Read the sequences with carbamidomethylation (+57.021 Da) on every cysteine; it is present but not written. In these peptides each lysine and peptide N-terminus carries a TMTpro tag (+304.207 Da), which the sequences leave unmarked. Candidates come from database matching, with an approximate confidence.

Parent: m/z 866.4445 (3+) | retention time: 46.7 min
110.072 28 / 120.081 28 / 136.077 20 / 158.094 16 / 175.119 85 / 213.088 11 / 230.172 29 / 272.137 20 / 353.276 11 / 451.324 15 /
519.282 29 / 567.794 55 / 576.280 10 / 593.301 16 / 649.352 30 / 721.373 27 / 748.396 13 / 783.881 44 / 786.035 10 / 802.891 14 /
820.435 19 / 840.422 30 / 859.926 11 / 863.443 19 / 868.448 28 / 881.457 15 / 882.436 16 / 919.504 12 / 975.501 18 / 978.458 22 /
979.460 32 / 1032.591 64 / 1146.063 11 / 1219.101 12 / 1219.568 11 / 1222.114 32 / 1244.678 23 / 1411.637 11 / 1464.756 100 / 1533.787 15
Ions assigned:
- y1+ +R, 175.119
- y5+, 593.301
- y7+ +GA, 721.373
- y8+ +V, 820.435
- y9+ +V, 919.504
- y10+ +L, 1032.591
- y12+ +PD, 1244.678
- y14+ +GY, 1464.756
- b4+, 649.352
- b6+ +VD, 863.443
- y1-NH3+, 158.094
- y2-H2O+, 272.137
- y5-NH3+, 576.280
- int(PD), 213.088
- Imm-F, 120.081
- Imm-Y, 136.077
Possible identities:
* GATDVDRNGYPDLVVGAFGVDR (confidence 90%)
Molecular formula: C107[13C]7H178N30[15N]2O37
Calculated mass: 2596.3206 Da
Precursor error: -3.4 ppm
Share of listed intensity explained: 49%
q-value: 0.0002
Protein: Integrin alpha-V (Itgav, P43406)
Location: 440-461
Organism: Mus musculus
Observed mass: 2596.312 Da

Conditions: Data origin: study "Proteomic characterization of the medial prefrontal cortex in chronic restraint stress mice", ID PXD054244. The specimen is from Mus musculus. Proteins were subjected to digestion with trypsin. MS used: Orbitrap Fusion Lumos.